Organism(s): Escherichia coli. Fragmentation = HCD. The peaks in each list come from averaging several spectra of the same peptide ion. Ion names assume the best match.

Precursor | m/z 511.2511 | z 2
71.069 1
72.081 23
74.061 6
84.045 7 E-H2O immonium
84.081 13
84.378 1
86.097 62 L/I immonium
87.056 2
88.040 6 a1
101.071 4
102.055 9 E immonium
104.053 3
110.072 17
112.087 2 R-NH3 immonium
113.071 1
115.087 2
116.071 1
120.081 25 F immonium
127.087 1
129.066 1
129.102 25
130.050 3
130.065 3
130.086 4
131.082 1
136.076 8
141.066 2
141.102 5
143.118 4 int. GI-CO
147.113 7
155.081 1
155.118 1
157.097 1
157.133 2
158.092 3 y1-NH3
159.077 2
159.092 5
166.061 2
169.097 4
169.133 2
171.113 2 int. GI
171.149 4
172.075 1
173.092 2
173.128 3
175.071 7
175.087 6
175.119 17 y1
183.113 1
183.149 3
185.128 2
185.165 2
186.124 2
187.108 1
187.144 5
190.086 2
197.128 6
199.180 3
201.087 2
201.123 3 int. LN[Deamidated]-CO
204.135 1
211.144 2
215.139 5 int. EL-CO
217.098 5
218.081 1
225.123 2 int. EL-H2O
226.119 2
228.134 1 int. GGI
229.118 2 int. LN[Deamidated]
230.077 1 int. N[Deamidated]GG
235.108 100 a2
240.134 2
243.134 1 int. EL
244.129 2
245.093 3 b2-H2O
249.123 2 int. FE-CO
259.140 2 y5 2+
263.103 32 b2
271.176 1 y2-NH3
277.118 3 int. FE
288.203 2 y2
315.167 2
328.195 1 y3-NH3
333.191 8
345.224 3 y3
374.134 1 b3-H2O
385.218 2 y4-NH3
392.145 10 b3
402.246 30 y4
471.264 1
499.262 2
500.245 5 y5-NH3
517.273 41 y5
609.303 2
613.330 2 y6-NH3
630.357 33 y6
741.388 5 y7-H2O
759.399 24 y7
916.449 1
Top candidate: DFELN[Deamidated]GGIR
Confidence: 0.99
Elemental formula: C44H68N12O16
Calculated monoisotopic mass: 1020.4876 Da
Share of listed intensity explained: 65%
Cleavages seen: 7 of 8
Species: Escherichia coli